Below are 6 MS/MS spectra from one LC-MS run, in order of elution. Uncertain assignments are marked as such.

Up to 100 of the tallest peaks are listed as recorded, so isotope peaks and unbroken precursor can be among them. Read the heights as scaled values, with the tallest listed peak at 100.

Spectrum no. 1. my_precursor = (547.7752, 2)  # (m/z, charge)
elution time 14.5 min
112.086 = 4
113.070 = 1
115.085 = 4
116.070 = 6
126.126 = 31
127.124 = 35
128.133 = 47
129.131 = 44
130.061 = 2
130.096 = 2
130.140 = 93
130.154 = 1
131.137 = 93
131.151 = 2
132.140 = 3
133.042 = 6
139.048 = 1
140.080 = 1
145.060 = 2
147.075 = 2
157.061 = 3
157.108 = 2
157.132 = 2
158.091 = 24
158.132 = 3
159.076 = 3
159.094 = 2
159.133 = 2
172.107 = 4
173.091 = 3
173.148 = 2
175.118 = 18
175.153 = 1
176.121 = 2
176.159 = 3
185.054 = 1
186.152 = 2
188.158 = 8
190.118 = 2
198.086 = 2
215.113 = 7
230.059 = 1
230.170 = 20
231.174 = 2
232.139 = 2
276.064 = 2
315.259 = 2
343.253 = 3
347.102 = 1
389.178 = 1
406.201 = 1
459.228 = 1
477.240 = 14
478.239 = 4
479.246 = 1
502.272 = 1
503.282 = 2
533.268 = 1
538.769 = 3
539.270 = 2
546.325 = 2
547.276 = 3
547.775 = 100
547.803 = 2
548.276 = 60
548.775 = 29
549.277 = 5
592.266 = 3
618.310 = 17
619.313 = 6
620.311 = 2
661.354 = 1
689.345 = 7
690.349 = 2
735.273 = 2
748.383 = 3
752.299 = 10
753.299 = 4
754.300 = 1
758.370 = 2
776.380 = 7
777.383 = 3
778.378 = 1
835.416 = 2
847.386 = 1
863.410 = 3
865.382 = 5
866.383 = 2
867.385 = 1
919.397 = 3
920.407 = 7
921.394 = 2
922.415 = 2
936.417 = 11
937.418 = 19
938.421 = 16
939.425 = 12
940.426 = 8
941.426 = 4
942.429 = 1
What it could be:
1) (tmt)-N(deam)C(cam)LASSGR, 90%
Calculated monoisotopic mass: 1093.5389 Da
Measured neutral mass: 1093.536 Da
Order taken from the database: N1-L3
Peak assignments:
- 175.118: y1
- 232.139: y2
- 406.201: y4
- 477.240: y5
- 618.310: b3
- 689.345: b4
- 776.380: b5
- 863.410: b6
- 157.108: y1-H2O
- 158.091: y1-NH3
- 215.113: y2-NH3
- 389.178: y4-NH3
- 459.228: y5-H2O
- 758.370: b5-H2O
- 661.354: a4
- 748.383: a5
- 835.416: a6
- 538.769: precursor-H2O++
- 547.775: precursor++
- 112.086: immonium R-NH3
- 133.042: immonium C(cam)
- 230.170: whole tag
- 126.126: reporter
- 127.124: reporter
- 128.133: reporter
- 129.131: reporter
- 130.140: reporter
- 131.137: reporter
- 131.151: reporter
- 132.140: reporter isotope
- 159.094: y1-NH3 isotope
- 176.121: y1 isotope
- 231.174: whole tag isotope
- 478.239: y5 isotope
- 479.246: y5 2nd isotope
- 539.270: precursor-H2O++ isotope
- 548.276: precursor++ isotope
- 548.775: precursor++ 2nd isotope
- 549.277: precursor++ 3rd isotope
- 619.313: b3 isotope
- 620.311: b3 2nd isotope
- 690.349: b4 isotope
- 777.383: b5 isotope

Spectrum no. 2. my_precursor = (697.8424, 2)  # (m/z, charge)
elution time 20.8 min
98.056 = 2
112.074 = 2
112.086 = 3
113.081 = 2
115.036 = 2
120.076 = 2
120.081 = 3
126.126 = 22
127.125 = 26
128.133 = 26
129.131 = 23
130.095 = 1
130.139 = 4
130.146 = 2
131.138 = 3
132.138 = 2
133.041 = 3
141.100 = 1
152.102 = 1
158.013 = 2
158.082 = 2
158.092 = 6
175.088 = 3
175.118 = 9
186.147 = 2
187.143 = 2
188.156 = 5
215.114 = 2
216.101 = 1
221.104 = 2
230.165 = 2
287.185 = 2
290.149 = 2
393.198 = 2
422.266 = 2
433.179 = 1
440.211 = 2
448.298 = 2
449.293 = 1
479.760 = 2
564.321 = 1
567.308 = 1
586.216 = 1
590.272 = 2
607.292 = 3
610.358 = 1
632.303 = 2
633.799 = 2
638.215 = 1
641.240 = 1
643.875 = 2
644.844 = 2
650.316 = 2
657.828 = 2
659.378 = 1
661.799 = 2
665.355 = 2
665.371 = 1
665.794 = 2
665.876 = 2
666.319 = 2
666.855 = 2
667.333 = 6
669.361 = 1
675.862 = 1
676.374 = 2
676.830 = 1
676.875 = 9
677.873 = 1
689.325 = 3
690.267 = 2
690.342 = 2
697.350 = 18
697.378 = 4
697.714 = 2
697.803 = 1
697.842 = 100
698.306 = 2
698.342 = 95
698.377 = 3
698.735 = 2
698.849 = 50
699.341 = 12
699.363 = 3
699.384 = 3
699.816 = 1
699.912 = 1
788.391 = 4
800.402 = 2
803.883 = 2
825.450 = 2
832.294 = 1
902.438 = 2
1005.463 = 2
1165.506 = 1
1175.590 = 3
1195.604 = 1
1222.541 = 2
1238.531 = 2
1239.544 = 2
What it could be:
1) (tmt)-C(cam)QGGGVGGFGGGR, 55%
Measured neutral mass: 1393.670 Da
Peak assignments:
- 175.118: y1
- 607.292: y7
- 632.303: b4
- 689.325: b5
- 788.391: b6
- 902.438: b8
- 158.092: y1-NH3
- 215.114: y2-NH3
- 590.272: y7-NH3
- 697.842: precursor++
- 112.086: immonium R-NH3
- 120.081: immonium F
- 133.041: immonium C(cam)
- 126.126: reporter
- 127.125: reporter
- 128.133: reporter
- 129.131: reporter
- 130.139: reporter
- 130.146: reporter
- 131.138: reporter
- 698.342: precursor++ isotope
- 698.849: precursor++ 2nd isotope

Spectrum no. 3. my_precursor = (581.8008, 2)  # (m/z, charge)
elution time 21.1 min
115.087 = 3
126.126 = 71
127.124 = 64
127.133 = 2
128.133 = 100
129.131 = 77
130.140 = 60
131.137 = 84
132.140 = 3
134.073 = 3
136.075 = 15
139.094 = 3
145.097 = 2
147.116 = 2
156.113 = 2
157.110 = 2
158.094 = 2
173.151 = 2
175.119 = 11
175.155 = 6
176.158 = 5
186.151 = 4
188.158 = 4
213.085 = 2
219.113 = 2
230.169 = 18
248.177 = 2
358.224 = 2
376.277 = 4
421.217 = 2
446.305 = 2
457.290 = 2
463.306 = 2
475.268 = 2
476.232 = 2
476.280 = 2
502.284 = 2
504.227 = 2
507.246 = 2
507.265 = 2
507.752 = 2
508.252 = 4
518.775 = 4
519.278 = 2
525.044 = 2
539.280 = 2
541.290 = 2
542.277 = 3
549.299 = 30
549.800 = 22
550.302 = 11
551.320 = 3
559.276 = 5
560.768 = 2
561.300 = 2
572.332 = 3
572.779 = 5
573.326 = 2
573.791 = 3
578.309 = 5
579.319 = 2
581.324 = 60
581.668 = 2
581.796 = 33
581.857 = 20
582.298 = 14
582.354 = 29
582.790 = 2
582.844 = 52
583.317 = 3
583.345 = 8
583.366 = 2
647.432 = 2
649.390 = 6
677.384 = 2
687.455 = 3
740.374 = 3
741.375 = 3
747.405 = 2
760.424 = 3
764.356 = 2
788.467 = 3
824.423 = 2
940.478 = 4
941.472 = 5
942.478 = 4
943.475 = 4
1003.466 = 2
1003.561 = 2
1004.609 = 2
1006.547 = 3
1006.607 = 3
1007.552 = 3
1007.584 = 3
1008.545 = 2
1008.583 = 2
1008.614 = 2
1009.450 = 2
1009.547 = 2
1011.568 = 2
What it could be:
1) (tmt)-QGYVM(ox)YR selected as M+1, 65%
Measured neutral mass: 1161.587 Da (M+1 peak)
Peak assignments:
- 175.119: y1
- 358.224: b1
- 578.309: b3
- 677.384: b4
- 824.423: b5
- 157.110: y1-H2O
- 158.094: y1-NH3
- 740.374: y6-CH4SO
- 760.424: b5-CH4SO
- 649.390: a4
- 549.299: precursor-CH4SO++
- 572.779: precursor-NH3++
- 136.075: immonium Y
- 230.169: whole tag
- 126.126: reporter
- 127.124: reporter
- 127.133: reporter
- 128.133: reporter
- 129.131: reporter
- 130.140: reporter
- 131.137: reporter
- 132.140: reporter isotope
- 549.800: precursor-CH4SO++ isotope
- 550.302: precursor-CH4SO++ 2nd isotope
- 741.375: y6-CH4SO isotope

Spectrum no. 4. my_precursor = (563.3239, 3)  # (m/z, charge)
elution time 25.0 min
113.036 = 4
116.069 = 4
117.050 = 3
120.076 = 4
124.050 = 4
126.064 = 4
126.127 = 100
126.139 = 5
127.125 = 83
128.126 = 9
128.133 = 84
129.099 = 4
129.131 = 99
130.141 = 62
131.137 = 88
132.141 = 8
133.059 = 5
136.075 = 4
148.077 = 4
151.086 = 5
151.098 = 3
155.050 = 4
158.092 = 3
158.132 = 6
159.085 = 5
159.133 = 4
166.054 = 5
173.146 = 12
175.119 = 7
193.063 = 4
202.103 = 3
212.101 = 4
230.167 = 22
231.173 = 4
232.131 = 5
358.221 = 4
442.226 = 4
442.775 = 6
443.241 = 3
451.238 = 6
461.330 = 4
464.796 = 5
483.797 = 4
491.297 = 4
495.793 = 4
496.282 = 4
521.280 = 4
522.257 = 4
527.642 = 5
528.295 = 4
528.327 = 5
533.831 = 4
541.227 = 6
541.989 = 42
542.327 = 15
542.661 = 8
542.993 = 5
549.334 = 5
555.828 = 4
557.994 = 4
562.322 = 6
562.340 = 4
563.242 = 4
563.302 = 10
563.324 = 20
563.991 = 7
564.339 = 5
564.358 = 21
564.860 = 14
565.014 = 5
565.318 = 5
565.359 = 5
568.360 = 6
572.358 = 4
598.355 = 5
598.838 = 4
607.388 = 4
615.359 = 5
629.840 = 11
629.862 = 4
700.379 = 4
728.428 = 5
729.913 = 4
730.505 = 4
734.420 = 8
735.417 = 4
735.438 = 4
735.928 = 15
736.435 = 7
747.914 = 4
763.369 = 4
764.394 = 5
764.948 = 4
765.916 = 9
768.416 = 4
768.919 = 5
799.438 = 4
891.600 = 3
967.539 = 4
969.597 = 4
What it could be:
1) (tmt)-K(tmt)GEDGGGIPVSGR selected as M+1, 45%
Measured neutral mass: 1686.950 Da (M+1 peak)
Peak assignments:
- 175.119: y1
- 799.438: y9
- 522.257: y11++
- 728.428: b11++
- 158.092: y1-NH3
- 151.086: y3-H2O++
- 521.280: b7-H2O++
- 747.914: b12-H2O++
- 126.127: reporter
- 127.125: reporter
- 128.126: reporter
- 128.133: reporter
- 129.131: reporter
- 130.141: reporter
- 131.137: reporter
- 132.141: reporter isotope

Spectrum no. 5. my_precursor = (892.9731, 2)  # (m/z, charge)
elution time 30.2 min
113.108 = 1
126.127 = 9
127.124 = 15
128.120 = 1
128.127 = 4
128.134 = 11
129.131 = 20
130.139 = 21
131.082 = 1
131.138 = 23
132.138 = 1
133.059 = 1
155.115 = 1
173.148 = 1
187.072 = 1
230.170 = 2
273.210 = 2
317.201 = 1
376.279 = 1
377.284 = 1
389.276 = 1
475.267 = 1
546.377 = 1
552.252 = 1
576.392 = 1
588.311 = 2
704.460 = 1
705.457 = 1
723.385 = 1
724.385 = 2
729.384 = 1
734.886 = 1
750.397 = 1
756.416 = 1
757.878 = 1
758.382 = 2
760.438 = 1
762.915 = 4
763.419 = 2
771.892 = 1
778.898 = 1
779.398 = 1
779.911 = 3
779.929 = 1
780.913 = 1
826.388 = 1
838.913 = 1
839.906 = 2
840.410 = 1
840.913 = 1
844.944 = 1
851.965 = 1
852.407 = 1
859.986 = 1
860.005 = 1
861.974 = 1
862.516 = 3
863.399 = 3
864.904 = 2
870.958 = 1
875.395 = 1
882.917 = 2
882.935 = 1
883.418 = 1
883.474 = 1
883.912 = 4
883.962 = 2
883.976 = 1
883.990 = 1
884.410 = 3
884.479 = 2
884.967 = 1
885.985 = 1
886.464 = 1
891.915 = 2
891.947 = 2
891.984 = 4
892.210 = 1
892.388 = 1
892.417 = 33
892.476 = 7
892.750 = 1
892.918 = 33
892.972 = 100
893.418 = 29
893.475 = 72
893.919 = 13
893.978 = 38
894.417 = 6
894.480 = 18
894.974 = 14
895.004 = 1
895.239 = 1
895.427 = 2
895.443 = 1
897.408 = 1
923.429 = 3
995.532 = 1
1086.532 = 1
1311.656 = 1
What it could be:
1) (tmt)-SASFGEDGTGTGIK(tmt), 65%
Measured neutral mass: 1783.932 Da
Peak assignments:
- 376.279: y1
- 546.377: y3
- 704.460: y5
- 862.516: y7
- 734.886: y13++
- 317.201: b1
- 475.267: b3
- 923.429: b7
- 895.427: a7
- 883.976: precursor-H2O++
- 892.972: precursor++
- 230.170: whole tag
- 126.127: reporter
- 127.124: reporter
- 128.127: reporter
- 128.134: reporter
- 129.131: reporter
- 130.139: reporter
- 131.138: reporter
- 705.457: y5 isotope
- 884.479: precursor-H2O++ isotope
- 893.475: precursor++ isotope
- 893.978: precursor++ 2nd isotope
- 894.480: precursor++ 3rd isotope

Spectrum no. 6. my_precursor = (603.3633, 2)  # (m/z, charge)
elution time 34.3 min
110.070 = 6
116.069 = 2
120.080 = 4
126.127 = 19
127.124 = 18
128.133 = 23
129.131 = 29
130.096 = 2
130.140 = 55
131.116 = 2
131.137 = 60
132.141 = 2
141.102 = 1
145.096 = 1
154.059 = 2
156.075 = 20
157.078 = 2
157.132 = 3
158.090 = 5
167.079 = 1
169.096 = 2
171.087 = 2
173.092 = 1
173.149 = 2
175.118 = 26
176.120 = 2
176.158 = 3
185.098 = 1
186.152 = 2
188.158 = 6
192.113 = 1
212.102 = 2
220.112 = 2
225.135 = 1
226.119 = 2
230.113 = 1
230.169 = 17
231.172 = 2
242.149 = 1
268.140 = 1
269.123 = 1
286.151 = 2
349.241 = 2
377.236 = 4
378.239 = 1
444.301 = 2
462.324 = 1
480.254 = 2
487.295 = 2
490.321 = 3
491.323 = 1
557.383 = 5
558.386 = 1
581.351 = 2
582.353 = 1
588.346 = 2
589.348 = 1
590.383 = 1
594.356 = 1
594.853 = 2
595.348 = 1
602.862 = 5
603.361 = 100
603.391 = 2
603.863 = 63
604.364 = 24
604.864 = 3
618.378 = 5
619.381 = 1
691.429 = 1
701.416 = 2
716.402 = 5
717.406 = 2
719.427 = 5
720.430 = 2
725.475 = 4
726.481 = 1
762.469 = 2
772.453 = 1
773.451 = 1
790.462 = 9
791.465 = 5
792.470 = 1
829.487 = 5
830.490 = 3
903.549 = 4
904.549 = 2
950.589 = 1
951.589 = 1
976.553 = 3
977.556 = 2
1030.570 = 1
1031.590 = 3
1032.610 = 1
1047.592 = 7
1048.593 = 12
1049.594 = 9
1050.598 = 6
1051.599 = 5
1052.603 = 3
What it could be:
1) (tmt)-FIQTAIQR, 99%
Calculated monoisotopic mass: 1204.7131 Da
Measured neutral mass: 1204.712 Da
Order taken from the database: none
Peak assignments:
- 175.118: y1
- 487.295: y4
- 588.346: y5
- 716.402: y6
- 829.487: y7
- 377.236: b1
- 490.321: b2
- 618.378: b3
- 719.427: b4
- 790.462: b5
- 903.549: b6
- 1031.590: b7
- 158.090: y1-NH3
- 286.151: y2-NH3
- 701.416: b4-H2O
- 772.453: b5-H2O
- 349.241: a1
- 462.324: a2
- 590.383: a3
- 691.429: a4
- 762.469: a5
- 594.356: precursor-H2O++
- 594.853: precursor-NH3++
- 603.361: precursor++
- 120.080: immonium F
- 230.169: whole tag
- 126.127: reporter
- 127.124: reporter
- 128.133: reporter
- 129.131: reporter
- 130.140: reporter
- 131.137: reporter
- 132.141: reporter isotope
- 176.120: y1 isotope
- 231.172: whole tag isotope
- 378.239: b1 isotope
- 491.323: b2 isotope
- 589.348: y5 isotope
- 603.863: precursor++ isotope
- 604.364: precursor++ 2nd isotope
- 604.864: precursor++ 3rd isotope
- 619.381: b3 isotope
- 717.406: y6 isotope
- 720.430: b4 isotope
- 791.465: b5 isotope
- 792.470: b5 2nd isotope
- 830.490: y7 isotope
- 904.549: b6 isotope

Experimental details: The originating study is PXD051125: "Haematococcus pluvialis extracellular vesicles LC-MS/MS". Recorded for this sample: organism: Haematococcus pluvialis; material: extracellular vesicles from culture medium; treatment: high light (350 µmol/m2/s) and sodium acetate (45 mM) stress; extract: exosome protein extraction kit, tryptic peptides; method: TMT labelling, HPLC fractionation, LC-MS/MS. Peptides were produced with trypsin as the protease.